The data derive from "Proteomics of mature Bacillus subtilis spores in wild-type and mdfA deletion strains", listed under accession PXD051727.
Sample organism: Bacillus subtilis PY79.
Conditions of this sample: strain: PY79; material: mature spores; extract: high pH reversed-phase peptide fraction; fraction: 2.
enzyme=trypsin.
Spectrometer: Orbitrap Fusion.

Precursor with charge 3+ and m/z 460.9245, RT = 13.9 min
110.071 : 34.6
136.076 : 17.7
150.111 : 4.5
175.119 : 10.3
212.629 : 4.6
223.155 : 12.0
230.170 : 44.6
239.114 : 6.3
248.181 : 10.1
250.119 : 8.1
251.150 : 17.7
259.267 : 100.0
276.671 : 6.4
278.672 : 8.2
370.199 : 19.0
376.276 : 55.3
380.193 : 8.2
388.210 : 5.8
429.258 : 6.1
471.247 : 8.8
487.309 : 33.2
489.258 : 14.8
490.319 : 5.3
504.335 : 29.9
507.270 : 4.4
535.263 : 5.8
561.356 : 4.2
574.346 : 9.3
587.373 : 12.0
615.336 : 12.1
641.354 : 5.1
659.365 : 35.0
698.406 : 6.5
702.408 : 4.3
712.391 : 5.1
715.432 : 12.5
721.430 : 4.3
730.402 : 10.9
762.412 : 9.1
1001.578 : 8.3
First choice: HLHTLGAM[Oxidation]QK[TMT6plex]
Confidence in the match: 0.99
Formula: C57[13C]4H102N17[15N]O16S
Mass error: -2.2 ppm
Explained intensity: 59%
Bond coverage: 7 of 9
Order not fixed by the main ion series: H1-L2, L5-G6
Identified fragments:
110.071 → Imm-H
223.155 → a2
230.170 → whole tag
239.114 → HT internal
251.150 → b2
370.199 → b3-H2O
376.276 → y1
388.210 → b3
471.247 → b4-H2O
487.309 → y2-NH3
489.258 → b4
504.335 → y2
587.373 → y3-CH4SO
641.354 → b6-H2O
659.365 → b6
702.408 → a7
712.391 → b7-H2O
715.432 → y5-CH4SO
730.402 → b7